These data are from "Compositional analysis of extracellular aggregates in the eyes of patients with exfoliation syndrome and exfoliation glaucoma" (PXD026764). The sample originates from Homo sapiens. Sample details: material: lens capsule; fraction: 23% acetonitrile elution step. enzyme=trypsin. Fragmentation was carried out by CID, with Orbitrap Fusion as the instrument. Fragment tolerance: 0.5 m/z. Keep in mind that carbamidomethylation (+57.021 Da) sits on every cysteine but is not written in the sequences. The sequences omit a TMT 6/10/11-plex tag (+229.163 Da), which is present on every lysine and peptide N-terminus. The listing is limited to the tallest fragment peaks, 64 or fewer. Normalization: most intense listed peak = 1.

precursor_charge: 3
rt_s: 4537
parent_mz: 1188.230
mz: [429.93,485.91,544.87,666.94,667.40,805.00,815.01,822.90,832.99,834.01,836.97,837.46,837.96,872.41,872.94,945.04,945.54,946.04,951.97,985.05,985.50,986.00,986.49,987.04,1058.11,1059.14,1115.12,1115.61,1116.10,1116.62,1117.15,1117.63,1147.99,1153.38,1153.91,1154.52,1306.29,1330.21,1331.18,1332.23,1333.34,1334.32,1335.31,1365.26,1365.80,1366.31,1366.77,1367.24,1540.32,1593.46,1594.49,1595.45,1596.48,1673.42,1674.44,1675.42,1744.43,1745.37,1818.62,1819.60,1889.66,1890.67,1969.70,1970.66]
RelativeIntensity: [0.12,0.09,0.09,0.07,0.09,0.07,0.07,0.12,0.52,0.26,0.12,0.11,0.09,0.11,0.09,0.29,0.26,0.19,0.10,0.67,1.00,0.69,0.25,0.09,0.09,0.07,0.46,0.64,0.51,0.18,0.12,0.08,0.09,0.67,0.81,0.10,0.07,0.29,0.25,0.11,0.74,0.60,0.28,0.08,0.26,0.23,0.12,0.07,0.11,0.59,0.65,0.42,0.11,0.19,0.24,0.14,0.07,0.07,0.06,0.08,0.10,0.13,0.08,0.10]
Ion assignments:
429.93,y4
485.91,b2
544.87,y5
666.94,b9^2+
805.00,y7-H2O
815.01,b5-H2O
822.90,y7
832.99,b5
834.01,b5 M+1
836.97,y14^2+
872.41,y15^2+
945.04,b14^2+
951.97,y8
985.50,y17^2+
1115.12,y9
1115.61,y19^2+
1306.29,b20^2+
1330.21,y11
1331.18,y11 M+1
1333.34,b9
1334.32,b9 M+1
1365.80,y23^2+
1593.46,b11
1673.42,y14
1674.44,y14 M+1
1744.43,y15
1745.37,y15 M+1
1818.62,b13
1819.60,b13 M+1
1889.66,b14
1890.67,b14 M+1
1969.70,y17
1970.66,y17 M+1
Call: QQPSYPQQFPYPQAPFVSQYEN[Deamidated]YDPASR - 65%; QQPSYPQQFPYPQAPFVSQ[Deamidated]YENYDPASR - 15%
Observed mass: 3561.668 Da